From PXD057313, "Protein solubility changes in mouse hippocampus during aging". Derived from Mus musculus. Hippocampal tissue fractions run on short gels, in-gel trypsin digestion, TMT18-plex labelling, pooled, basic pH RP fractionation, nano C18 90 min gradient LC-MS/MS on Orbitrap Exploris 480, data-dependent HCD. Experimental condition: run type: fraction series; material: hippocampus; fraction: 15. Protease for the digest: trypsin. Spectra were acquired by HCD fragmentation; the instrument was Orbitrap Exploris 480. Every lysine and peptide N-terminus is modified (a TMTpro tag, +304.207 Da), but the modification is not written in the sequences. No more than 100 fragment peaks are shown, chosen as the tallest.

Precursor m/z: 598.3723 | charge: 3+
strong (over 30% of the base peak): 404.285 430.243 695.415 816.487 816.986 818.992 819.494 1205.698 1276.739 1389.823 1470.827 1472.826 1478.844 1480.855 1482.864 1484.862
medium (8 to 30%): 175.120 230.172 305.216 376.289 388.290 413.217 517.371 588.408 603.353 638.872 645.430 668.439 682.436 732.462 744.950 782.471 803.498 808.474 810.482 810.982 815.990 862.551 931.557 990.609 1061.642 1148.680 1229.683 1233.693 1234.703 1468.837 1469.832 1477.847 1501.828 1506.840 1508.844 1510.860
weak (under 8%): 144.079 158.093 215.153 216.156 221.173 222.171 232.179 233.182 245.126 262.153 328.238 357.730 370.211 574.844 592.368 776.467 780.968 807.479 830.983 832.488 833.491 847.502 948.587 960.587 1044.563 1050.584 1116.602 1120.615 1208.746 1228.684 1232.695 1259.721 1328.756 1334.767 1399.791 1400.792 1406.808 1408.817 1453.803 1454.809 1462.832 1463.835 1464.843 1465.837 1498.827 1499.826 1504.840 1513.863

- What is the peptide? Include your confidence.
  VLAGSAQKPASR
Estimated probability: 0.99

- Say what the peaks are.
  404.29 is b1 | 430.24 is y4 | 1276.74 is y10 | 1389.82 is y11 | 695.42 is y11^2 | 1205.70 is y9 | 682.44 is b8^2 | 175.12 is y1 | 517.37 is b2 | 305.22 is intact tag | 413.22 is y4-17 | 638.87 is y10^2 | 588.41 is b3 | 376.29 is a1 | 732.46 is b5 | 1061.64 is y7 | 645.43 is b4 | 931.56 is b7 | 990.61 is y6 | 862.55 is y5 | 603.35 is y9^2 | 1148.68 is y8 | 803.50 is b6 | 158.09 is y1-17 | 262.15 is y2 | 592.37 is p-18^3 | 245.13 is y2-17 | 1259.72 is y10-17 | 574.84 is y8^2

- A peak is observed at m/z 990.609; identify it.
  The peak at m/z 990.609 is y6: the last 6 residues (QKPASR), charge 1+.